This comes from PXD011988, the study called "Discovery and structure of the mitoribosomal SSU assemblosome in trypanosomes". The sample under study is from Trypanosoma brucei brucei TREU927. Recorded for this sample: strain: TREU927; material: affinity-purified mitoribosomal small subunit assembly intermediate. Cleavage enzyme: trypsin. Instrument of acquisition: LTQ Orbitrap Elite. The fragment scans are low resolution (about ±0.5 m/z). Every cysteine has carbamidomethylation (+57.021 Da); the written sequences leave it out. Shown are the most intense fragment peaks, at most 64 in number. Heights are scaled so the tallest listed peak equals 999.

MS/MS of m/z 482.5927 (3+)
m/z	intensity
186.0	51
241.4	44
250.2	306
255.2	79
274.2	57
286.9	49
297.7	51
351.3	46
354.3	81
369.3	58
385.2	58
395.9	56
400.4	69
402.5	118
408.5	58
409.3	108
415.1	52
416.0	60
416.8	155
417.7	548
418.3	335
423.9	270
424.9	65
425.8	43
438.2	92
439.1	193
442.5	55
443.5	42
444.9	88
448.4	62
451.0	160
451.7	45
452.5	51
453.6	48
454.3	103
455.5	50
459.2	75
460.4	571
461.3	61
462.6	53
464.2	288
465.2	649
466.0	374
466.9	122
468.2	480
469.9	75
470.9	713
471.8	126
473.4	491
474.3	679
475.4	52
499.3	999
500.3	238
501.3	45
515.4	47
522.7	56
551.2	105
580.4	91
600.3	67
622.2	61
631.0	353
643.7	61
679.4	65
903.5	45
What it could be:
1. GQTTIVPDIPQVR and a sodium ion in place of a proton (+21.982 Da), position not fixed by the fragments | 90%
Protein: Ribosomal protein L30 ferredoxin-like fold domain-containing protein (Tb09.211.0230, Q38ED8)
Location: 94-106
Species: Trypanosoma brucei
Assigned peaks: y4 = 499.3; b9^2+ = 474.3; b8^2+ = 417.7; y8^2+ = 473.4; y11^2+ = 631.0; y4^2+ = 250.2; y7^2+ = 423.9; y4 M+1 = 500.3; y3 = 402.5; y10^2+ = 580.4; b6 = 600.3; y3-17 = 385.2; y2 = 274.2; b2 = 186.0